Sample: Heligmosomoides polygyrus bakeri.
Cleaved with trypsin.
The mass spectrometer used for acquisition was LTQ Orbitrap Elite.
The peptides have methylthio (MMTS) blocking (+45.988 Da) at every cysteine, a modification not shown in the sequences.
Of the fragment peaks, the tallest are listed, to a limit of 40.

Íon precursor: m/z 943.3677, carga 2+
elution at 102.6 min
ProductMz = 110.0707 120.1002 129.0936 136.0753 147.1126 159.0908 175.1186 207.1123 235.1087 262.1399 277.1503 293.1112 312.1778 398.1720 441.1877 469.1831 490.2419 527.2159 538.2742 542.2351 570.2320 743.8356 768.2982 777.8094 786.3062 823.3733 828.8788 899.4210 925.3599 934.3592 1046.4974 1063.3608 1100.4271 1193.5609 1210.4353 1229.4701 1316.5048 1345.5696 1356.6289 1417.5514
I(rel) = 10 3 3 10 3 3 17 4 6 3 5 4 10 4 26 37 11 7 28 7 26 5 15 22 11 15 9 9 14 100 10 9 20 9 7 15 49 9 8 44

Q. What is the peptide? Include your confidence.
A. [Gln->pyro-Glu]-QGYHTSECQFGEWER
Estimated confidence: 99%

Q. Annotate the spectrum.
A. 175.1186 is y1; 490.2419 is y3; 823.3733 is y6; 1100.4271 is y8; 1229.4701 is y9; 1316.5048 is y10; 1417.5514 is y11; 777.8094 is y12++; 469.1831 is b4; 570.2320 is b5; 786.3062 is b7; 1063.3608 is b9; 1210.4353 is b10; 768.2982 is b7-H2O; 441.1877 is a4; 542.2351 is a5; 934.3592 is precursor-H2O++; 110.0707 is H immonium; 136.0753 is Y immonium; 159.0908 is W immonium

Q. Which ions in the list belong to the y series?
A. y1, y3, y6, y8, y9, y10, y11 and y12.